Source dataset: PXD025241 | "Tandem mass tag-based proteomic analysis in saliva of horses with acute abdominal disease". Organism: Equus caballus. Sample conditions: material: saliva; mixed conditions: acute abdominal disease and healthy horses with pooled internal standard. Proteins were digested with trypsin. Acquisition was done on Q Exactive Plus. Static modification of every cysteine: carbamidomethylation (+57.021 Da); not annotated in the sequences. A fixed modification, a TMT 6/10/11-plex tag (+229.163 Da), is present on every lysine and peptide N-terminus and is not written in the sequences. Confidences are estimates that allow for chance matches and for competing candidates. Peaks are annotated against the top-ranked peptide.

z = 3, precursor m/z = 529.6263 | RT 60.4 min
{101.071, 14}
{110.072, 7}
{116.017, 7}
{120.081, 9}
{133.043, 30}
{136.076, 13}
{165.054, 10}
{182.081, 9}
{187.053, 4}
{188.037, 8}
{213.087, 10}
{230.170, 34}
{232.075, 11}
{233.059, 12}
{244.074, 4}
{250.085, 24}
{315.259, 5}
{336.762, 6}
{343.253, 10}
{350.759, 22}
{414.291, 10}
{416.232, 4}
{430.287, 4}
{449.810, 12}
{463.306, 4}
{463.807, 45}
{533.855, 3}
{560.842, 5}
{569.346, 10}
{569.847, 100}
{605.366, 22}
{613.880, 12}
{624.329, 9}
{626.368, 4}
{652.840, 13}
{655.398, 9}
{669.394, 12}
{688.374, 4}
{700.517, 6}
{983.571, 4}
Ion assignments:
250.09 → y2+ +CA
343.25 → b1+ +L
700.52 → b2+ +K
350.76 → b2++
463.81 → b4++ +PE
569.85 → b6++ +PD
605.37 → b7++ +A
669.39 → b8++ +Q
232.08 → y2-H2O+
560.84 → b6-H2O++
315.26 → a1+
213.09 → int. PD
101.07 → imm(Q)
133.04 → imm(C(cam))
230.17 → cleaved tag
Potential peptides:
#1 LKPEPDAQCA, confident, 99%
Elemental formula: C63[13C]8H117N15[15N]2O21S
Precursor mass error: +1.9 ppm
Backbone bonds with an ion: 6 of 9
Observed mass: 1585.857 Da
Residues whose order the peaks leave open: P3-E4, P5-D6, C9-A10